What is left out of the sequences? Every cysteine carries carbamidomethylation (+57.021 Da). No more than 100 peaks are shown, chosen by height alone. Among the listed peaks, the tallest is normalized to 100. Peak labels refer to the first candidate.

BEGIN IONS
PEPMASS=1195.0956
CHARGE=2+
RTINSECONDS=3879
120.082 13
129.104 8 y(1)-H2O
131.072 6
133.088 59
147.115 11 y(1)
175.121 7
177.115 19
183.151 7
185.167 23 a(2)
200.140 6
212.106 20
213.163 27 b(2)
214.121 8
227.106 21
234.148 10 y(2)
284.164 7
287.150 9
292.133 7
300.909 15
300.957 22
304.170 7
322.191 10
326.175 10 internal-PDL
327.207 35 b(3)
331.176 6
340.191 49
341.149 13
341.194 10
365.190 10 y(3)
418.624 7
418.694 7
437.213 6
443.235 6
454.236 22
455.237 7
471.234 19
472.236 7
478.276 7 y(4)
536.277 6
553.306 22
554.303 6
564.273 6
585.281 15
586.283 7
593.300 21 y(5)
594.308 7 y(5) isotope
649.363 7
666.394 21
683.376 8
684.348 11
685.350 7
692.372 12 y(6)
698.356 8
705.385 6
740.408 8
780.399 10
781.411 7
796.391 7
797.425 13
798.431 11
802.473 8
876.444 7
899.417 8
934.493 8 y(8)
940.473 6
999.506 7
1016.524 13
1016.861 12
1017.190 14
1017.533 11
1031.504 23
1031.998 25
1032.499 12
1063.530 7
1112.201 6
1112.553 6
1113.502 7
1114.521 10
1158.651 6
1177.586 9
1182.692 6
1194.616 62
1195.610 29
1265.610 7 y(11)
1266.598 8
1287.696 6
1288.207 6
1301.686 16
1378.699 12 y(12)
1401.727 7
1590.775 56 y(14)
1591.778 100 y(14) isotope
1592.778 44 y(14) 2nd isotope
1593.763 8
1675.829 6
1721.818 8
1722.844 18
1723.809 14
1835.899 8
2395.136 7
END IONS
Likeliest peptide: IVNPDLM(+15.99)PDLSDEELVDLMSK - 99%
Mods: oxidation on M7 | Chemical formula: C102H169N23O38S2 | Monoisotopic mass: 2388.1440 Da | Mass error: +13.6 ppm | Matched intensity: 29% | Bonds covered: 12 of 20 | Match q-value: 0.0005 | Species: Carnobacterium divergens | Observed mass: 2388.177 Da

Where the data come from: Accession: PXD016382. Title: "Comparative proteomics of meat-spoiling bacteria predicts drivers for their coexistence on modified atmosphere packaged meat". Sample conditions: material: bacterial cells; medium: meat simulation medium; time: exponential growth phase. Protease used: trypsin. Instrument: Q Exactive HF-X, HCD.